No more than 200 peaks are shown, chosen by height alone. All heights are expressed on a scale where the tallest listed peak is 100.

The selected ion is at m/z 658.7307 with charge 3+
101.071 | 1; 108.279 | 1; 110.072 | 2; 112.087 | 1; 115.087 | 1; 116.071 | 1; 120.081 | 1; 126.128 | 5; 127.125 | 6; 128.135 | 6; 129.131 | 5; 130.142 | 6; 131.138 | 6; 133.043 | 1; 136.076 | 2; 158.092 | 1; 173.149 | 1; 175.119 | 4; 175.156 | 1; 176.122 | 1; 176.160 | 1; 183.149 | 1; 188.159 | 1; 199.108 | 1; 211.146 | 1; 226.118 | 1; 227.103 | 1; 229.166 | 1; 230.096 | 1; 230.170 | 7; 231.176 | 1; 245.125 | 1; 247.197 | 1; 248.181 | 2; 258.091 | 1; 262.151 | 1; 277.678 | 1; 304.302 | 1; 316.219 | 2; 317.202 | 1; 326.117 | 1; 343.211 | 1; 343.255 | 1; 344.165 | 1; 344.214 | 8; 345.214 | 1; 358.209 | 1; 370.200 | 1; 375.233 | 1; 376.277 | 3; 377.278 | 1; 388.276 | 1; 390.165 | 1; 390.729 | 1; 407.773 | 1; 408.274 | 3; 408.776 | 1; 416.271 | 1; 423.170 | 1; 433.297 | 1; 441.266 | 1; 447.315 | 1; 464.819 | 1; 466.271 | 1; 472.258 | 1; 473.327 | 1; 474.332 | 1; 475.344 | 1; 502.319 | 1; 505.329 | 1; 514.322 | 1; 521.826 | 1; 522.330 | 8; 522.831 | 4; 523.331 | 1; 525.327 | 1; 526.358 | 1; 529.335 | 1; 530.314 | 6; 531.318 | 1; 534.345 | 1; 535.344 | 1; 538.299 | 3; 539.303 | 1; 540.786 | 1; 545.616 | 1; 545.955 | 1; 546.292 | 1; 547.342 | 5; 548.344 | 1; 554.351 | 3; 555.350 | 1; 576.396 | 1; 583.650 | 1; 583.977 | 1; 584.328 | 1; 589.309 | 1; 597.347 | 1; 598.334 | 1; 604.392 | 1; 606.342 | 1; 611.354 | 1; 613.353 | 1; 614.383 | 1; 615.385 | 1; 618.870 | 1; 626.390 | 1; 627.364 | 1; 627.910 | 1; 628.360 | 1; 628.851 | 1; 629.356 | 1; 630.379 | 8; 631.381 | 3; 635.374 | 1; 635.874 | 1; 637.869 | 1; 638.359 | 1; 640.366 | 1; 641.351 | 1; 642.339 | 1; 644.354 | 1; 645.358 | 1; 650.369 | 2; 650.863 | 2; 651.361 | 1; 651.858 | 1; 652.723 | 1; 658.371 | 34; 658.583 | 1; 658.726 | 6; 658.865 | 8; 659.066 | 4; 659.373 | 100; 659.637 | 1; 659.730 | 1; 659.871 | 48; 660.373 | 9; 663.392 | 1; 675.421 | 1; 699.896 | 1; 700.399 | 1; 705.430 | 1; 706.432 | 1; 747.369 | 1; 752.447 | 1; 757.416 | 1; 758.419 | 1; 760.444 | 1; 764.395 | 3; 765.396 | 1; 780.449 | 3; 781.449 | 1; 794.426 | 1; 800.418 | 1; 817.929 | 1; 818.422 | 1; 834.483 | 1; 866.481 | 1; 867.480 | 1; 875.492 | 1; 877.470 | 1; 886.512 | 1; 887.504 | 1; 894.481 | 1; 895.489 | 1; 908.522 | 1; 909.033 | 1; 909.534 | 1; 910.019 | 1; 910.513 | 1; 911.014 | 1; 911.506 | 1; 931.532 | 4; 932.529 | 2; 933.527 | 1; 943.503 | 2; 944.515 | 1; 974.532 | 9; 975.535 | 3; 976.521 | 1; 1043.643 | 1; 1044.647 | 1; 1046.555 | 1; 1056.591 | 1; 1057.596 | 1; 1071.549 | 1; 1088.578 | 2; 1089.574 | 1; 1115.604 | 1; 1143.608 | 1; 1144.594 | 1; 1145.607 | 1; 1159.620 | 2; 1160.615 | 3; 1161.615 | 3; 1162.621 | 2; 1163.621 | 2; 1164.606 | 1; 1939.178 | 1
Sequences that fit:
* (+229.16)-K(+229.16)IDIDPEETVK(+229.16) (secure, 98%)
Explained intensity: 22%
Termini: one end was not made by the enzyme
Stretches of unproven order: K1-D3
Fragment assignments:
344.214 → y4-H2O++
522.330 → b5++
230.170 → tag ion
130.142 → tag reporter
131.138 → tag reporter
127.125 → tag reporter
128.135 → tag reporter
658.726 → precursor+++
126.128 → tag reporter
129.131 → tag reporter
931.532 → y6
659.066 → precursor+++ 13C
522.831 → b5++ 13C
376.277 → y1
408.274 → b3++
1159.620 → y8
932.529 → y6 13C
408.776 → b3++ 13C
523.331 → b5++ 13C2
576.396 → y3
1043.643 → b5
705.430 → y4
475.344 → y2
377.278 → y1 13C
231.176 → tag ion 13C
699.896 → b8++
466.271 → y6++
635.374 → b7++
652.723 → precursor-H2O+++
1044.647 → b5 13C
933.527 → y6 13C2
635.874 → b7++ 13C
834.483 → y5
464.819 → b4++
706.432 → y4 13C
700.399 → b8++ 13C
1046.555 → y7

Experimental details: Sample origin: Rattus norvegicus. Sample conditions: material: adenohypophysis; multiplexed conditions: negative control and GnRH (gonadorelin) treated. Proteins were proteolysed with trypsin. Recorded with HCD fragmentation (instrument: Q Exactive HF).